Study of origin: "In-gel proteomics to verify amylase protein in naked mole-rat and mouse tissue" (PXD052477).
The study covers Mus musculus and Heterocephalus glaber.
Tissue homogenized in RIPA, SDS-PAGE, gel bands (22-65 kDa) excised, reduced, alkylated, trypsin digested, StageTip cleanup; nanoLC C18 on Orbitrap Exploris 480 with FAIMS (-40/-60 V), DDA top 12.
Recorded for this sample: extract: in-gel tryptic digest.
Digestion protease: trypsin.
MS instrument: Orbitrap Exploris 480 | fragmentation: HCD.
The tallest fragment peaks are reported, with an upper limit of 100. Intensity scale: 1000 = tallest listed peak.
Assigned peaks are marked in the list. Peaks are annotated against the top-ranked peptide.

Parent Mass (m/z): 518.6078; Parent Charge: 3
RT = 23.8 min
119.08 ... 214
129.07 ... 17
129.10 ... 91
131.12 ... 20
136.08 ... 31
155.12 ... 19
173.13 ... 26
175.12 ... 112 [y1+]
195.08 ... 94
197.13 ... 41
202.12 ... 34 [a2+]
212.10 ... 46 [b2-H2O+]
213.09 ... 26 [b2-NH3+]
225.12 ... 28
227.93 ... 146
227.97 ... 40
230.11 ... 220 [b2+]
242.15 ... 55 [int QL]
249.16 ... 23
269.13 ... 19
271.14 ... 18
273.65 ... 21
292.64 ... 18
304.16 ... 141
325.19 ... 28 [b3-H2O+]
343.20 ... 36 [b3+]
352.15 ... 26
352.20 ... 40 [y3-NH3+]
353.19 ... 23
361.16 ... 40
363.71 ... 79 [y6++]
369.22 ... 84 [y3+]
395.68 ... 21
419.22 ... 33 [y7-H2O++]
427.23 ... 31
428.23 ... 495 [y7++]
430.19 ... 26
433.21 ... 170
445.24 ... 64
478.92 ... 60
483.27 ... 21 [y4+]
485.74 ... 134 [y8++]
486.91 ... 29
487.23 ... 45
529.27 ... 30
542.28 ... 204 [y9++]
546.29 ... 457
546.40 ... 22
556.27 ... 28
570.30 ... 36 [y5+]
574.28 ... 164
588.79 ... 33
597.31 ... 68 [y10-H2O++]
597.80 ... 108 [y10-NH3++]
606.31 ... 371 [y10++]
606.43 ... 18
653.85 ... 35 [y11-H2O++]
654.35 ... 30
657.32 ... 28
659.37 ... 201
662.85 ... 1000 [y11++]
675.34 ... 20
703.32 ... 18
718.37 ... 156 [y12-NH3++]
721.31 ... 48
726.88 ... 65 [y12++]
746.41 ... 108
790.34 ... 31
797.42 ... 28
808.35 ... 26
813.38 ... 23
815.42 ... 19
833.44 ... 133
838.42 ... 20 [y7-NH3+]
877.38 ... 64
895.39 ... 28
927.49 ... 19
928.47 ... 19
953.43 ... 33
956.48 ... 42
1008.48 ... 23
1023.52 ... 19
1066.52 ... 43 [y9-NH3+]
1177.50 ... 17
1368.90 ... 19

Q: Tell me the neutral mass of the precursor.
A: Computed: 1552.802 Da. Method: (m/z − 1.00728) × 3.

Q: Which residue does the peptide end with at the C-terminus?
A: R = arginine.

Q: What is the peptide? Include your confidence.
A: TQLQLDERSNPPR
Estimated confidence: high, 99%